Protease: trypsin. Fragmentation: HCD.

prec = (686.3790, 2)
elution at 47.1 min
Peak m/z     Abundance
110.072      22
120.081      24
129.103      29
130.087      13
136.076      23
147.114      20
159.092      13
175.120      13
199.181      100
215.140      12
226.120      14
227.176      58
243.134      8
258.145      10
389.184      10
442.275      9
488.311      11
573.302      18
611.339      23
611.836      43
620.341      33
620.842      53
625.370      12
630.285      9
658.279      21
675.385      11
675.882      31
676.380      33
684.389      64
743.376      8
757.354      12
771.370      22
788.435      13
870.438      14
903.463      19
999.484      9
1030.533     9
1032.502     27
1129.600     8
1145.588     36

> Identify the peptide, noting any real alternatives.
ILLEDYHLVEK
Match probability: 99%

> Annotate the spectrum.
immonium H (110.072), y1-H2O (129.103), y1-NH3 (130.087), immonium Y (136.076), y1 (147.114), a2 (199.181), internal LE-CO (215.140), b2 (227.176), internal LE (243.134), y2-H2O (258.145), y4 (488.311), y9²⁺ (573.302), y10-H2O²⁺ (620.842), y5 (625.370), y6 (788.435), y7 (903.463), y8 (1032.502), y9 (1145.588)

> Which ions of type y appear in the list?
y1, y4, y5, y6, y7, y8 and y9.